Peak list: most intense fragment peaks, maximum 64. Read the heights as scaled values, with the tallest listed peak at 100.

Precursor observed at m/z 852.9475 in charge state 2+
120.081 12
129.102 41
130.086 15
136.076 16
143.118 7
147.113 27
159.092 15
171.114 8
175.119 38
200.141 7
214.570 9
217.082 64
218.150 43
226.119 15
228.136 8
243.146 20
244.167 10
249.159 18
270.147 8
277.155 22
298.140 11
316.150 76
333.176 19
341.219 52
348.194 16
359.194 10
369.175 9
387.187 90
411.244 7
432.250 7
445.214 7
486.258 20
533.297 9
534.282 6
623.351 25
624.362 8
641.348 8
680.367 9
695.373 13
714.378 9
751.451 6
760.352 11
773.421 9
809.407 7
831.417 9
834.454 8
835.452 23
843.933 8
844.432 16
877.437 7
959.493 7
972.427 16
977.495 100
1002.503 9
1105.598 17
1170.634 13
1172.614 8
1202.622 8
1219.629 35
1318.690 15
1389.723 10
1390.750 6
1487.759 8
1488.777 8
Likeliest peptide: not identified

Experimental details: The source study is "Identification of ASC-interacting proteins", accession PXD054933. The origin of the sample is Mus musculus. Sample details: material: bone marrow-derived macrophages; genotype: wild type; treatment: LPS plus ATP; dose: LPS 500 ng/mL, ATP 5 mM; extract: anti-ASC immunoprecipitation. Peptides were produced with trypsin as the protease. Mass spectrometer: Q Exactive HF. Fragmentation method: HCD.